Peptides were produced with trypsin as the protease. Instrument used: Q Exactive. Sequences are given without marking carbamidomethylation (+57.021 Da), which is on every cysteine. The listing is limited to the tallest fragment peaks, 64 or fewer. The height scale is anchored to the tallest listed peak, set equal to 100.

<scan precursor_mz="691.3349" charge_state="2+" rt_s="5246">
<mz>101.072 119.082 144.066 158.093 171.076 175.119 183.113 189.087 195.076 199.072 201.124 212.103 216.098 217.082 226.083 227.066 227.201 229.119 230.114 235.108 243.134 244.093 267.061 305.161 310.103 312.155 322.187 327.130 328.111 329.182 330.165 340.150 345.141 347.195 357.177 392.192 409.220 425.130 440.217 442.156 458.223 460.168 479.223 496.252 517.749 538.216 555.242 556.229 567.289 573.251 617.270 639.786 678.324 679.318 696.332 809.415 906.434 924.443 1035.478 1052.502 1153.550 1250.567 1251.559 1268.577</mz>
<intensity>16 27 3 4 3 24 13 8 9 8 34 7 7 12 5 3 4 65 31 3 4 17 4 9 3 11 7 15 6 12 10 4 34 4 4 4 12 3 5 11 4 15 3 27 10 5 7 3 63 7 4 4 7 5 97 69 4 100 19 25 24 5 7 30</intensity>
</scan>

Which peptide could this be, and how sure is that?
* IDTQDIEASSFR (prob. 99%)

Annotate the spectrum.
mz,ion
924.443,y8+
696.332,y6+
809.415,y7+
229.119,b2+
567.289,y5+
345.141,internal DTQ
201.124,a2+
230.114,internal TQ
1268.577,y11+
496.252,y4+
1052.502,y9+
1153.550,y10+
175.119,y1+
1035.478,y9-NH3+
244.093,internal QD
101.072,imm(Q)
327.130,internal DTQ-H2O
460.168,internal DTQD
409.220,y3+
217.082,internal DT
312.155,b3-H2O+
517.749,y9-H2O++
330.165,b3+
305.161,y2-NH3+
199.072,internal DT-H2O
189.087,internal DT-CO
322.187,y2+
573.251,b5+
216.098,internal QD-CO
212.103,internal TQ-H2O
1251.559,y11-NH3+
555.242,b5-H2O+
678.324,y6-H2O+
440.217,b4-H2O+
1250.567,y11-H2O+
158.093,y1-NH3+
458.223,b4+
906.434,y8-H2O+
392.192,y3-NH3+
357.177,internal QDI
243.134,internal IE
479.223,y4-NH3+
235.108,internal SF
556.229,b5-NH3+

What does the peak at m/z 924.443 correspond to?
m/z 924.443 is labelled y8+, which refers to the last 8 residues (DIEASSFR), charge 1+.

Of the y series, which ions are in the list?
y1, y2, y3, y4, y5, y6, y7, y8, y9, y10 and y11.

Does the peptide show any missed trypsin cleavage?
Missed cleavages: none.